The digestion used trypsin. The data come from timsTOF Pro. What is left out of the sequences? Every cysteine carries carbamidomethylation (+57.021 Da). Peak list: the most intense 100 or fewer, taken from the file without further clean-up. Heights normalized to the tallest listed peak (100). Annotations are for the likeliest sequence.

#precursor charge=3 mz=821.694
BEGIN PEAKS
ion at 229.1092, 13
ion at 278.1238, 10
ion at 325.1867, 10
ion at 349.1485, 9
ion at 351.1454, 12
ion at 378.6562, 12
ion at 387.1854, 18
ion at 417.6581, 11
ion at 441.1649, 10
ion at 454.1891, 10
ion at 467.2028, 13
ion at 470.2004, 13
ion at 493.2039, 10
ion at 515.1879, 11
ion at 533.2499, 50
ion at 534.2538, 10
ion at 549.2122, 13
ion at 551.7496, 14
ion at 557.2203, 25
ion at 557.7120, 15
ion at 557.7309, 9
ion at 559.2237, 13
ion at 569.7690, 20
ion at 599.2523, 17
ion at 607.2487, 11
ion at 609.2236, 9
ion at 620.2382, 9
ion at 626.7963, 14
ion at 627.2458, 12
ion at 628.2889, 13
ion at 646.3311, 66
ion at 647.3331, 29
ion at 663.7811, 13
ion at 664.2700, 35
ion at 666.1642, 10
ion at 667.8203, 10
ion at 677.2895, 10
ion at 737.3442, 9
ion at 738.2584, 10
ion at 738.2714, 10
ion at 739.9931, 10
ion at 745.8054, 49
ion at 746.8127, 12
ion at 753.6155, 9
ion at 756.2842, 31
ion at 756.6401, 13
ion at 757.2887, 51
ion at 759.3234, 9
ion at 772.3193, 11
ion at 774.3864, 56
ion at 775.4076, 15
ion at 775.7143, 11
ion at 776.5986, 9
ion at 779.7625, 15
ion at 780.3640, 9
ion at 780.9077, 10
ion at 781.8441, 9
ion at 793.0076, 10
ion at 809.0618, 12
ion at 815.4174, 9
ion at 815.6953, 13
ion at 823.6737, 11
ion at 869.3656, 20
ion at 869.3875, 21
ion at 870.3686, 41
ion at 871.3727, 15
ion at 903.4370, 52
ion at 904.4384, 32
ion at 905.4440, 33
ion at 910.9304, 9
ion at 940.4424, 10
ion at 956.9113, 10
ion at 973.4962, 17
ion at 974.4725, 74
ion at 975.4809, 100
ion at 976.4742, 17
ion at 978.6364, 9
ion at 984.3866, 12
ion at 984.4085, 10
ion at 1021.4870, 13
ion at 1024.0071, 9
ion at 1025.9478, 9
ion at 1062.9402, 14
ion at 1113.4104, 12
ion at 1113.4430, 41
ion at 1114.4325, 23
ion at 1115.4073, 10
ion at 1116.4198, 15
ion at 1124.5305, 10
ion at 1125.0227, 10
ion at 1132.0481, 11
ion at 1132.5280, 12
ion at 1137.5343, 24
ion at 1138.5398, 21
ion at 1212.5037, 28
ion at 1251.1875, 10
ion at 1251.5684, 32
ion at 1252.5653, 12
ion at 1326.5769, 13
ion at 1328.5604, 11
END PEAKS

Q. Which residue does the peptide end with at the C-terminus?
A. It is lysine (K).

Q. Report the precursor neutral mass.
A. Mass (neutral) 2462.060 Da, computed as (m/z − 1.00728) × 3.

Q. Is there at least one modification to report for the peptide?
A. No, none to report.

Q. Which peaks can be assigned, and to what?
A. y4 = 533.25, y5 = 646.33, y6 = 774.39, y7 = 903.44, y8 = 974.47, y9 = 1137.53, y10 = 1251.57, b4 = 441.16, b5 = 627.25, b6 = 756.28, b6^2+ = 378.66, b7 = 869.39, b8 = 984.41, b9 = 1113.44, b9^2+ = 557.22, b10 = 1212.50, b11 = 1326.58, b11^2+ = 663.78, y3-H2O = 387.19, b6-H2O = 738.27, b13-NH3^2+ = 772.32, b16-H2O^2+ = 956.91, a5 = 599.25, prec-H2O^3+ = 815.70, internal NYA = 349.15, y4 iso1 = 534.25, y5 iso1 = 647.33, y7 iso1 = 904.44, y7 iso2 = 905.44, y9 iso1 = 1138.54, y10 iso1 = 1252.57

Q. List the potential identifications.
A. HSESWELDEVNYAEQLQEEK (0.99)

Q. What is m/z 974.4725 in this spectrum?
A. It is y8 at m/z 974.4725: the last 8 residues (AEQLQEEK), charge 1+.

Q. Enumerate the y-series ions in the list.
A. y4, y5, y6, y7, y8, y9 and y10.